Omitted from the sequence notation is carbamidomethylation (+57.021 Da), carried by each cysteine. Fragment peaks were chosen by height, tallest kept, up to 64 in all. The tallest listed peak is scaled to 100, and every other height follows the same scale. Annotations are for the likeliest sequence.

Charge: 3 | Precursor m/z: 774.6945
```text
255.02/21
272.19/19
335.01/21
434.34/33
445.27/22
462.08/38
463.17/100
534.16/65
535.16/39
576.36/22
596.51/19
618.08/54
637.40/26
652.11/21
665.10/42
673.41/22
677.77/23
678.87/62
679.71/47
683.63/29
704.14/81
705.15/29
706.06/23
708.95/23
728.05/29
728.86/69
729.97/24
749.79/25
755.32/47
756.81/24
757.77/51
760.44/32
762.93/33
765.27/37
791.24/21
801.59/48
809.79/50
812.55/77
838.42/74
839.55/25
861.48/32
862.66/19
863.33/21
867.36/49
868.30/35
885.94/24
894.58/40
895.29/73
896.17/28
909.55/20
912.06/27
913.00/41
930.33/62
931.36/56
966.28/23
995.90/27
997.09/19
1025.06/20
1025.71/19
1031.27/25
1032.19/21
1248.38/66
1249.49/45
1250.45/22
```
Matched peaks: 335.01 [y2], 463.17 [y3], 534.16 [y4], 678.87 [b12²⁺], 704.14 [y6], 705.15 [y6+i], 809.79 [b14²⁺], 812.55 [y14²⁺], 838.42 [b15²⁺], 867.36 [y7], 868.30 [y7+i], 895.29 [b16²⁺], 930.33 [b17²⁺], 966.28 [y8], 1031.27 [y18²⁺]
Peptide matches:
* FISSTYGEEENVVYGLAQCR, probability 0.90
Theoretical neutral mass: 2321.0634 Da; Precursor mass error: -0.7 ppm; Bond coverage: 9 of 19; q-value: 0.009; Observed mass: 2321.062 Da; Order not shown by the fragments: F1-I2, S3-Y6, G7-V12, C19-R20

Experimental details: Digestion enzyme: trypsin. Ions fragmented via CID. Fragments were measured at unit resolution, so match them within 0.5 m/z.